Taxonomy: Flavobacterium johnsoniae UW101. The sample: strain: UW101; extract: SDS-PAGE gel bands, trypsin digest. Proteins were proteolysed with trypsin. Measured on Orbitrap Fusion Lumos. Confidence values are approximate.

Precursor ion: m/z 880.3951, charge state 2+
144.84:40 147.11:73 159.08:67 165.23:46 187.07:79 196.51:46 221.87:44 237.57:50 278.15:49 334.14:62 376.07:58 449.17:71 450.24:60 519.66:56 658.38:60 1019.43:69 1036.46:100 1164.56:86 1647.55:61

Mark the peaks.
147.11 -> y_1 +K, 278.15 -> y_2 +M, 450.24 -> y_4 +TA, 1036.46 -> y_9, 1164.56 -> y_10 +K, 187.07 -> b_2 +GE, 334.14 -> b_3 +F, 449.17 -> b_4 +D, 1019.43 -> y_9-NH3, 159.08 -> a_2

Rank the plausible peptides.
GEFDFKQEEAETAMK
Assignment confidence: near certain

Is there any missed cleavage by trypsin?
Cleavage did not occur after K6; the total is 1.

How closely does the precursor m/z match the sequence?
The calculated m/z is 880.3958, so the error is -0.8 ppm.